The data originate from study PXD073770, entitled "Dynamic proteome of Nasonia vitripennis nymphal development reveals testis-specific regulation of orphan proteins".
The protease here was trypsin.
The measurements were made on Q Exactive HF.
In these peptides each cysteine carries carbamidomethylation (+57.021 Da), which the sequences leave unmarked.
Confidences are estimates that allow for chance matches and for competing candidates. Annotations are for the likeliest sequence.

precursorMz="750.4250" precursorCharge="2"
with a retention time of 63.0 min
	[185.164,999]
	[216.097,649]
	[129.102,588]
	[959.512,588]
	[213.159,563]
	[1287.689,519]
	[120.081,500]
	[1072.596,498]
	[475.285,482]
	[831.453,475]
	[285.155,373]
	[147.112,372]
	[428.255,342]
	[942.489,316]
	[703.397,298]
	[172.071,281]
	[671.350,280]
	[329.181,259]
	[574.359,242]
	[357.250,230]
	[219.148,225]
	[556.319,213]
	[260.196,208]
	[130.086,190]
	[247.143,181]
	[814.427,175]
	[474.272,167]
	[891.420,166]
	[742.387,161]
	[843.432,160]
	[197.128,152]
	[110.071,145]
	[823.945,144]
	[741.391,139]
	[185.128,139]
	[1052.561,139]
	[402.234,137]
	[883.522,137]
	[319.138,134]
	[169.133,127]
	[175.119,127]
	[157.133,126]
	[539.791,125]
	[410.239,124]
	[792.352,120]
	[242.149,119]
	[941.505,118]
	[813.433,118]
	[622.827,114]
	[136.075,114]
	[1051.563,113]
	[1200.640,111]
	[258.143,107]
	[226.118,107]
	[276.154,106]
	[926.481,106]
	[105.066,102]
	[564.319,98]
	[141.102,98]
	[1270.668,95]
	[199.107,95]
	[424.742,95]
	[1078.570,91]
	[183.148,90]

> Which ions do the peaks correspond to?
147.11 y1 +K
260.20 y2 +L
475.29 y4 +SQ
574.36 y5 +V
703.40 y6 +E
831.45 y7 +Q
959.51 y8 +Q
1072.60 y9 +L
1287.69 y11 +SQ
213.16 b2 +LV
926.48 b8
129.10 y1-18
130.09 y1-17
814.43 y7-17
941.51 y8-18
942.49 y8-17
1270.67 y11-17
410.24 b4-18
185.16 a2
216.10 internal SQ
242.15 internal QL
329.18 internal SQL

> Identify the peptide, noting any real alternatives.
{"LVSQLQQEVSQLK": "near certain, 99%"}

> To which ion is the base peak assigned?
You are looking at a2 at m/z 185.164, which corresponds to the first 2 residues (LV), charge 1+, minus CO.

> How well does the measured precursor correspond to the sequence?
Theoretical m/z 750.4250; mass error 0.0 ppm.

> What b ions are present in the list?
b2 and b8.

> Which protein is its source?
Kinectin (A0A7M7LV56), residues 1107 to 1119 (shared; other genes: 12).